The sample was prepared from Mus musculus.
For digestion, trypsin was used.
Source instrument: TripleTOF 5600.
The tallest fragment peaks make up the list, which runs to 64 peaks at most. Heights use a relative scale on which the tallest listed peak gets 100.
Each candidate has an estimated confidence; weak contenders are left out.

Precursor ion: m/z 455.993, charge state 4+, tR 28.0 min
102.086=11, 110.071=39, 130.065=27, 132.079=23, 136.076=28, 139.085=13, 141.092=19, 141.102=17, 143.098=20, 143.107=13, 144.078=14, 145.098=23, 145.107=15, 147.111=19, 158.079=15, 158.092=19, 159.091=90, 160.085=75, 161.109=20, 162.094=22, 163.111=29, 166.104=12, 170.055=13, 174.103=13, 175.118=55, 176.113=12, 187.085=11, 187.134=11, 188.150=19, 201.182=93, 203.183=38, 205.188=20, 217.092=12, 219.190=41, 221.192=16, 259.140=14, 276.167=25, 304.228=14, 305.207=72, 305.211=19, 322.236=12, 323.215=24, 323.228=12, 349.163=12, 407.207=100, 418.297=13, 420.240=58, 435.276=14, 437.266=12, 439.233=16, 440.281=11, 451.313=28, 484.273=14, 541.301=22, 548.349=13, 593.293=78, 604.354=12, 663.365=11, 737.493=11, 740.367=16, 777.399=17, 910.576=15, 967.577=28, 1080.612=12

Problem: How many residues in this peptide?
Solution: 9 residues long.

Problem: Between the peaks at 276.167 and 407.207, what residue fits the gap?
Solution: The separation is 131.040, consistent with methionine (M) at residue mass 131.040.

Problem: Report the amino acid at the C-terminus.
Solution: Arginine (R).

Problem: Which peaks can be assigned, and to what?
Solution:
407.207,y3
159.091,immonium W
593.293,y4
420.240,b1
175.118,y1
967.577,b3
276.167,y2
541.301,b4 2+
305.211,whole tag
158.092,y1-NH3
740.367,y5
259.140,y2-NH3

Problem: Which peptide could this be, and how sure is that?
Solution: [+304.2054]-DK[+304.2054]DNFWMTR
Posterior probability: 99%
Competing matches: none in contention